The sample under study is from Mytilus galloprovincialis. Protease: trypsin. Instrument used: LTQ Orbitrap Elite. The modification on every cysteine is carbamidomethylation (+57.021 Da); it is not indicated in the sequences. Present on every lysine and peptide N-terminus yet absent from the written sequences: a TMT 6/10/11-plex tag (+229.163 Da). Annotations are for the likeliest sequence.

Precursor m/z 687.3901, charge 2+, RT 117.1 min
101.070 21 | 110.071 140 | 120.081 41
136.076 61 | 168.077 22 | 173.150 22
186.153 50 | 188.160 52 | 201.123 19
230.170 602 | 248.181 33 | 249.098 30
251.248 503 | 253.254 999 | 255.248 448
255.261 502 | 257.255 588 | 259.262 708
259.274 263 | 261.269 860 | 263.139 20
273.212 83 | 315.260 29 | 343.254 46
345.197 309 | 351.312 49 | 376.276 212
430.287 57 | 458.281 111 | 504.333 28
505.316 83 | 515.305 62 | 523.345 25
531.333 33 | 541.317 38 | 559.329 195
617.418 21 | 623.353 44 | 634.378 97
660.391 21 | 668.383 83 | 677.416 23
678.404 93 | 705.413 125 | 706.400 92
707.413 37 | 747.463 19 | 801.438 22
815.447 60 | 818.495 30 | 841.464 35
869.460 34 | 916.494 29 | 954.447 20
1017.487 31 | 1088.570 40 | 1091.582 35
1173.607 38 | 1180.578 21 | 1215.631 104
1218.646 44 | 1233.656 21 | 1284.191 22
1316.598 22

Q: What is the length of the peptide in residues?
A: A total of 7 residues.

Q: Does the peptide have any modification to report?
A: No, there is none to report.

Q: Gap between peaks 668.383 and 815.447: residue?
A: The peaks are 147.064 apart, matching phenylalanine (F) with residue mass 147.068.

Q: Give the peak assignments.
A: 376.276: y1 +K, 505.316: y2 +E, 668.383: y3 +Y, 815.447: y4 +F, 916.494: y5 +T, 345.197: b1 +D, 458.281: b2 +L, 559.329: b3 +T, 706.400: b4 +F, 869.460: b5 +Y, 541.317: b3-18, 430.287: a2, 531.333: a3, 678.404: a4, 841.464: a5, 120.081: imm(F), 136.076: imm(Y), 230.170: whole tag

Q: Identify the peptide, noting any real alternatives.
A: DLTFYEK (0.99)

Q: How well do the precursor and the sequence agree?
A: Referenced to the computed m/z of 687.3895, the error is +0.9 ppm.

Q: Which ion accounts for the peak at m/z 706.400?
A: The signal at m/z 706.400 is annotated b4: the first 4 residues (DLTF), charge 1+.

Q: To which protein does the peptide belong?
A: Eukaryotic translation elongation factor 1 epsilon-1 (MGAL_10B049813, A0A8B6BRW6), residues 127 to 133.